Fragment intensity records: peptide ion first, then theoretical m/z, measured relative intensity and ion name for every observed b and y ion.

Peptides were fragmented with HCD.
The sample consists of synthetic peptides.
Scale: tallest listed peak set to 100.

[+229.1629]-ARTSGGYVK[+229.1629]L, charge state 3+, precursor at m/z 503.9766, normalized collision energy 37
* 132.102  9 [y1]
* 229.158  17 [b2++]
* 279.682  5 [b3++]
* 301.207  54 [b1]
* 323.198  4 [b4++]
* 351.708  5 [b5++]
* 380.219  12 [b6++]
* 461.751  26 [b7++]
* 489.360  100 [y2]
* 511.285  19 [b8++]
* 588.428  34 [y3]
* 605.361  1 [y9++]
* 689.914  2 [b9++]
* 702.410  1 [b5]
* 751.492  4 [y4]
* 759.431  4 [b6]
* 808.513  4 [y5]
* 865.534  5 [y6]
* 922.494  9 [b7]
* 952.567  4 [y7]
* 1021.563  9 [b8]
* 1053.614  3 [y8]

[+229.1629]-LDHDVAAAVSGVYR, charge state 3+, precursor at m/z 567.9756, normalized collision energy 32
* 175.119  3 [y1]
* 298.174  12 [b3++]
* 343.254  1 [b1]
* 355.687  100 [b4++]
* 405.221  40 [b5++]
* 440.740  47 [b6++]
* 458.281  8 [b2]
* 476.258  28 [b7++]
* 494.272  8 [y4]
* 511.777  10 [b8++]
* 581.304  27 [y5]
* 595.340  3 [b3]
* 680.373  19 [y6]
* 710.367  10 [b4]
* 751.410  23 [y7]
* 809.435  2 [b5]
* 822.447  24 [y8]
* 880.473  2 [b6]
* 893.484  26 [y9]
* 951.510  1 [b7]
* 992.552  5 [y10]
* 1022.547  1 [b8]
* 1107.579  1 [y11]

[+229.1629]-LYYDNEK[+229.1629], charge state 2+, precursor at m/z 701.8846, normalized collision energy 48
* 343.254  100 [b1]
* 376.276  36 [y1]
* 505.318  14 [y2]
* 506.318  34 [b2]
* 619.361  20 [y3]
* 669.381  6 [b3]
* 734.388  7 [y4]
* 784.408  18 [b4]
* 897.452  4 [y5]
* 898.451  4 [b5]
* 1027.493  1 [b6]
* 1060.515  3 [y6]

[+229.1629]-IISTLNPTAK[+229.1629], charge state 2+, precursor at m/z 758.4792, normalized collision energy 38
* 343.254  100 [b1]
* 376.276  85 [y1]
* 447.313  33 [y2]
* 456.338  57 [b2]
* 487.298  13 [y7++]
* 543.370  25 [b3]
* 548.361  41 [y3]
* 587.356  6 [y9++]
* 644.418  39 [b4]
* 645.413  99 [y4]
* 757.502  23 [b5]
* 759.456  34 [y5]
* 871.545  33 [b6]
* 872.540  22 [y6]
* 973.588  7 [y7]
* 1060.620  23 [y8]
* 1173.704  19 [y9]

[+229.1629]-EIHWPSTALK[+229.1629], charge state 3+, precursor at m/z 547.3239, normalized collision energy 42
* 305.182  18 [b3++]
* 359.213  66 [b1]
* 376.276  59 [y1]
* 398.221  11 [b4++]
* 423.268  1 [y6++]
* 446.748  9 [b5++]
* 472.297  100 [b2]
* 489.360  39 [y2]
* 560.397  28 [y3]
* 609.356  97 [b3]
* 661.445  25 [y4]
* 748.477  29 [y5]
* 795.435  6 [b4]
* 845.529  27 [y6]

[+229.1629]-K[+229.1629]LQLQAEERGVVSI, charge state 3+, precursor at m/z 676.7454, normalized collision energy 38
* 132.102  13 [y1]
* 219.134  35 [y2]
* 294.218  27 [b1++]
* 318.202  2 [y3]
* 350.760  25 [b2++]
* 414.789  100 [b3++]
* 471.331  33 [b4++]
* 535.360  48 [b5++]
* 570.879  21 [b6++]
* 587.428  10 [b1]
* 630.393  10 [y6]
* 635.400  38 [b7++]
* 699.922  21 [b8++]
* 759.436  23 [y7]
* 777.972  4 [b9++]
* 806.483  4 [b10++]
* 828.571  6 [b3]
* 856.017  13 [b11++]
* 888.479  8 [y8]
* 905.551  8 [b12++]
* 949.067  4 [b13++]
* 959.516  21 [y9]
* 1087.574  17 [y10]
* 1200.658  13 [y11]
* 1328.717  6 [y12]
* 1441.801  4 [y13]